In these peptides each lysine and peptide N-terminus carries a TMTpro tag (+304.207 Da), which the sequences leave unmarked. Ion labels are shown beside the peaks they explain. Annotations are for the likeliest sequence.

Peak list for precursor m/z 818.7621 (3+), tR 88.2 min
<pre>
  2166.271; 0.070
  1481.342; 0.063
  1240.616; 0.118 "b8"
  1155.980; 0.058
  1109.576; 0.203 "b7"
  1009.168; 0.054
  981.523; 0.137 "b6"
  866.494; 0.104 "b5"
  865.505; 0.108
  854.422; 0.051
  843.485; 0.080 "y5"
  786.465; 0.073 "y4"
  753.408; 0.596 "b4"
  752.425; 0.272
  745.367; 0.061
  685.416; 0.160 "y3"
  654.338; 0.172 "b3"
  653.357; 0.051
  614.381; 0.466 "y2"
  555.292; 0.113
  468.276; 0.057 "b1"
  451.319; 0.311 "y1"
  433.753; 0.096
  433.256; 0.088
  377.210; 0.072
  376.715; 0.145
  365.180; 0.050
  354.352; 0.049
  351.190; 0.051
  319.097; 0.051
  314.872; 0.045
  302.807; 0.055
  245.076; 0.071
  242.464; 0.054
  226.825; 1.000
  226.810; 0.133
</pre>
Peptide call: YN[Deamidated]AVIDQMLEEGTAYK [90%]
PTMs: deamidation on N2; Theoretical neutral mass: 2453.2645 Da; Bond coverage: 12 of 15; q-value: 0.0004; Observed mass: 2453.264 Da; Order not shown by the fragments: N2-A3, L9-E11

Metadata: Digestion of the proteins employed trypsin. MS used: Orbitrap Fusion Lumos.